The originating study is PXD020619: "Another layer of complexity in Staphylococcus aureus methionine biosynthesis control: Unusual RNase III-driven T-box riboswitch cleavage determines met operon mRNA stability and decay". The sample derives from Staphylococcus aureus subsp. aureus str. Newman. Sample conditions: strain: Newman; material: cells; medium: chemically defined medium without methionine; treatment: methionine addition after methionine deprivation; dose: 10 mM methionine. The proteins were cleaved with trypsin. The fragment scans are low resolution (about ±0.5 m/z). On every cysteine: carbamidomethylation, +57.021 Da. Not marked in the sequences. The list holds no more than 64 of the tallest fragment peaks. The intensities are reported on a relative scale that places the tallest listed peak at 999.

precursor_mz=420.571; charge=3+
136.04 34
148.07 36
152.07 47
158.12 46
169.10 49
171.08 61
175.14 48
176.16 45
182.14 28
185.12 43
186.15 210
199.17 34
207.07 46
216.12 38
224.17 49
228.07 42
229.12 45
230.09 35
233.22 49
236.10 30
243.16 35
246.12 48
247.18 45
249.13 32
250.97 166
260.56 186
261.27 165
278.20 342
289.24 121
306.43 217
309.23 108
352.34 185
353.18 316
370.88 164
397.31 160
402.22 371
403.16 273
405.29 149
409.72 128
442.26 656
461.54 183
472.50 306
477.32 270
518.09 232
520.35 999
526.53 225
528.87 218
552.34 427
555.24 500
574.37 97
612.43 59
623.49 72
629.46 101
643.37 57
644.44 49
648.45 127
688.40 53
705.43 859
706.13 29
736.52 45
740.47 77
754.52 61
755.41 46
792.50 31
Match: AAADLLGQPLYK - 0.90
Share of listed intensity explained: 46% | Backbone bonds with an ion: 4 of 11 | Organism: Staphylococcus aureus | Observed mass: 1258.691 Da | Order taken from the database: A1-L5, P9-K12
Labelled peaks: 520.35 y4, 648.45 y5 +Q, 705.43 y6 +G, 353.18 y6++, 409.72 y7++ +L, 442.26 b5, 555.24 b6 +L, 278.20 b6++, 612.43 b7 +G, 740.47 b8 +Q, 370.88 b8++, 405.29 y3-H2O, 186.15 a3, 136.04 Y immonium